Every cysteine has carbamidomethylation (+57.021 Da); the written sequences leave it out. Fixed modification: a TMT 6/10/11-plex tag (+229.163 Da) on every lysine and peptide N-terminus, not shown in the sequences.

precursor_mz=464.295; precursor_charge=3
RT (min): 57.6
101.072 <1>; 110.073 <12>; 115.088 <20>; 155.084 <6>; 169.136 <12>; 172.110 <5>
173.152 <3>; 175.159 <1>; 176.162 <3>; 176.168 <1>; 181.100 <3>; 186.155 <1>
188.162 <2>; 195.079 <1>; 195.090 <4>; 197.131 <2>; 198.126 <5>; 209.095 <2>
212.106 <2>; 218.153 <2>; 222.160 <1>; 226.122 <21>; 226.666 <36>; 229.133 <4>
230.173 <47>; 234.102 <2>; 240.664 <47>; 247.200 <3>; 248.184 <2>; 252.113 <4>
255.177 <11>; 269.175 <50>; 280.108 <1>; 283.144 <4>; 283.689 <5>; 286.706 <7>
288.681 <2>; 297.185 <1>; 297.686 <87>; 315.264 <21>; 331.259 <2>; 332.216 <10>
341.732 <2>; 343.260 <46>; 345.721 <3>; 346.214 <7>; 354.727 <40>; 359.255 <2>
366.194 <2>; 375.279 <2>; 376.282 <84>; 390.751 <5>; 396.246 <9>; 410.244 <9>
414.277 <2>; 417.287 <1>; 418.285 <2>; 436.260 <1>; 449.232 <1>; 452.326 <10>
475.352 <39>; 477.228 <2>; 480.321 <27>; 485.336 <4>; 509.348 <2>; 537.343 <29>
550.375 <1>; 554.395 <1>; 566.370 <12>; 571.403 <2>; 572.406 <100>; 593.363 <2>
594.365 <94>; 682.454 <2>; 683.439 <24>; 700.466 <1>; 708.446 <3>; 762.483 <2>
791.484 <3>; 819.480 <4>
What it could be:
1) LHGGPQPVK (confident)
Modified residues: only the fixed ones
Elemental formula: C58[13C]8H109N15[15N]2O15
Calculated monoisotopic mass: 1389.8498 Da
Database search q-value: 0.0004
Taxon: Desulfitobacterium hafniense
Observed mass: 1389.863 Da
Residues the ladder does not order: none
Annotated peaks: y1 +K 376.282 | y2 +V 475.352 | y3 +P 572.406 | y3^2 286.706 | y4 +Q 700.466 | b1 +L 343.260 | b2 +H 480.321 | b2^2 240.664 | b3 +G 537.343 | b3^2 269.175 | b4 +G 594.365 | b4^2 297.686 | b5^2 +P 346.214 | b6 +Q 819.480 | b6^2 410.244 | y1-17 359.255 | y3-18 554.395 | y4-18 682.454 | y4-17 683.439 | y5-17^2 390.751 | b4-18^2 288.681 | a1 315.264 | a2 452.326 | a3 509.348 | a4 566.370 | a6 791.484 | internal GP 155.084 | internal PV-28 169.136 | internal HG 195.090 | internal PV 197.131 | internal PQ-28 198.126 | internal GGP 212.106 | internal PQ 226.122 | internal HGG 252.113 | internal GPQ 283.144 | imm. Q 101.072 | imm. H 110.073 | cleaved tag 230.173

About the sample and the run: The specimen is from Desulfitobacterium hafniense DCB-2. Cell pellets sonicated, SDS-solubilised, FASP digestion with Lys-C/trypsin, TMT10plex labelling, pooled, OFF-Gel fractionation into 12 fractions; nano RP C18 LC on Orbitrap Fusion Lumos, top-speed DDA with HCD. Sample conditions: strain: DCB-2; material: cells; extract: OFF-Gel peptide fraction; fraction: 12. The protease here was trypsin. Acquisition: HCD on Orbitrap Fusion Lumos.